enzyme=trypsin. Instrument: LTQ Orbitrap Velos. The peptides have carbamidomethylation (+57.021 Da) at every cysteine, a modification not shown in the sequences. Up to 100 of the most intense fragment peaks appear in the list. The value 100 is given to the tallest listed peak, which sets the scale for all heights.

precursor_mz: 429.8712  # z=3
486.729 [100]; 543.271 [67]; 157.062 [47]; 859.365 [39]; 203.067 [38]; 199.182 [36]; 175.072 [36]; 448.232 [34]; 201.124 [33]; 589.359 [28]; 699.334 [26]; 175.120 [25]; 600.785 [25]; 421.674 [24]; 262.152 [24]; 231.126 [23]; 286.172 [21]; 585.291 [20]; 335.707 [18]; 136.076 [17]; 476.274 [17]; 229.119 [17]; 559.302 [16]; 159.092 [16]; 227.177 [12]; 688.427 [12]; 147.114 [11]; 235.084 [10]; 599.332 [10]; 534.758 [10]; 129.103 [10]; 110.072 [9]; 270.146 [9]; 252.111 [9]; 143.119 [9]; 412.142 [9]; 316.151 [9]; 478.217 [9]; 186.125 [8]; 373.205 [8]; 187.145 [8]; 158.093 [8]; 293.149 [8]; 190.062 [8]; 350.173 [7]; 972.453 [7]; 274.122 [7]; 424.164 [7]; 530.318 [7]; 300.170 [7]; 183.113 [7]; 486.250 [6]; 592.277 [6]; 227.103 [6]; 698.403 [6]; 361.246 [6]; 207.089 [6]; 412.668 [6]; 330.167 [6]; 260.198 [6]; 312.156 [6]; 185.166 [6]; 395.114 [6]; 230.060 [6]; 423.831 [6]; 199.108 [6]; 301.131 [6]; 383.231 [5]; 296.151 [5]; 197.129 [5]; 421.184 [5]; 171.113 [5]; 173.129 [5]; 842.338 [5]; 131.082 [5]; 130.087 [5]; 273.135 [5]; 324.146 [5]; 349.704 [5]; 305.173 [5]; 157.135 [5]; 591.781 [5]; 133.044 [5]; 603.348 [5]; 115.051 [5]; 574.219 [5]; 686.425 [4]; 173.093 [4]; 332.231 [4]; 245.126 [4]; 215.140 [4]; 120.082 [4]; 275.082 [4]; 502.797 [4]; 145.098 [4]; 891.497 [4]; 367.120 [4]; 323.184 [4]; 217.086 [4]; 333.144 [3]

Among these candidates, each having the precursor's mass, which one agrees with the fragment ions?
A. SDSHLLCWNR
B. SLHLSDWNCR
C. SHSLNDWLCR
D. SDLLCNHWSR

D = SDLLCNHWSR. b and y ions matched in the spectrum: 4 for A, 3 for B, 3 for C and 14 for D.

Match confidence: confident, 99%
Annotation:
mz,ion
486.729,y7++
543.271,y8++
859.365,y6
203.067,b2
199.182,internal LL-CO
175.072,a2
448.232,y3
201.124,internal DL-CO
699.334,y5
175.120,y1
600.785,y9++
421.674,y6-NH3++
262.152,y2
585.291,y4
229.119,internal DL
159.092,immonium W
227.177,internal LL
534.758,y8-NH3++
110.072,immonium H
252.111,internal NH
412.142,internal CNH
316.151,b3
478.217,y7-NH3++
158.093,y1-NH3
293.149,y4++
350.173,y5++
972.453,y7
274.122,internal LC
592.277,y9-NH3++
296.151,internal HW-CO
421.184,y6-H2O++
842.338,y6-NH3
324.146,internal HW
591.781,y9-H2O++
133.044,immonium C(cam)
245.126,y2-NH3
275.082,internal CN